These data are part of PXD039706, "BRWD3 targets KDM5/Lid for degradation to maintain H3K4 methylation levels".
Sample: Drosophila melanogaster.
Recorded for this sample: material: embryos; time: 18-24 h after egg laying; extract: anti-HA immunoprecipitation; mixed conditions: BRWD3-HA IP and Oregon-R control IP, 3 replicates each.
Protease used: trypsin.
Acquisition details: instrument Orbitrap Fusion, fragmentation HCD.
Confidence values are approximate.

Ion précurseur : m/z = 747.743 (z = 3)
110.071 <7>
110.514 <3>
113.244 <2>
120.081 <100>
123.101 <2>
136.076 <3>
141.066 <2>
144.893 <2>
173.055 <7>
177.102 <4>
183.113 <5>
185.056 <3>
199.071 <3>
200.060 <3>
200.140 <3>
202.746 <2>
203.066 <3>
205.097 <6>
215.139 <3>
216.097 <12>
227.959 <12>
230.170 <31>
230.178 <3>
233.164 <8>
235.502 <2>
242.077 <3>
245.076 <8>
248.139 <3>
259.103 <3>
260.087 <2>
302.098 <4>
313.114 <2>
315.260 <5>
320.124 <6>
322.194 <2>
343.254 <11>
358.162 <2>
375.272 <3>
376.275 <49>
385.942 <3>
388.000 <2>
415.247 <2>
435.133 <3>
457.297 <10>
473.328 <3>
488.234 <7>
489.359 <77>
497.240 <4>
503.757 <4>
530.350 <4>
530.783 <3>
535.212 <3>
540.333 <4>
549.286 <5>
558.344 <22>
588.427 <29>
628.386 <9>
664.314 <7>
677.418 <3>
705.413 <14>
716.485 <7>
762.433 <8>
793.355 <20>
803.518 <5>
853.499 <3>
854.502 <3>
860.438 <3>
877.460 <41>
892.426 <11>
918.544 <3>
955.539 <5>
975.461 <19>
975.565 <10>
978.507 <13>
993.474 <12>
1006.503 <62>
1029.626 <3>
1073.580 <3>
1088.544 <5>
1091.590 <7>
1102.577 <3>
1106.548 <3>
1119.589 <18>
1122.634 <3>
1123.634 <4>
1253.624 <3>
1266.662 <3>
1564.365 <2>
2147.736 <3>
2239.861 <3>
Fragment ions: 120.081 = imm. F; 173.055 = internal-GD; 177.102 = internal-FG-CO; 185.056 = internal-DS-H2O; 203.066 = internal-DS; 205.097 = internal-FG; 216.097 = internal-NT; 230.170 = intact tag; 242.077 = internal-GDS-H2O; 245.076 = internal-DE; 260.087 = internal-GDS; 302.098 = internal-GDE; 315.260 = a1; 320.124 = internal-FGD; 343.254 = b1; 358.162 = internal-DEL; 376.275 = y1; 457.297 = b2; 489.359 = y2; 530.350 = a3; 540.333 = b3-H2O; 558.344 = b3; 588.427 = y3; 677.418 = a4; 705.413 = b4; 716.485 = y4; 762.433 = b5; 803.518 = y5; 860.438 = b6-NH3; 877.460 = b6; 918.544 = y6; 975.565 = y7; 978.507 = a7; 1006.503 = b7; 1091.590 = a8; 1119.589 = b8; 1122.634 = y8; 1123.634 = y8 isotope; 1266.662 = b9
Call: [TMT6plex]-LNTFGDELFGDSQVLK[TMT6plex] (0.99)
Monoisotopic mass: 2240.2094 Da
Intensity explained: 72%
Cleavages seen: 15 of 15
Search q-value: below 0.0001
Source protein: Laminin subunit gamma-1 (LanB2, P15215)
Species: Drosophila melanogaster
Measured neutral mass: 2240.207 Da
Residues the ladder does not order: none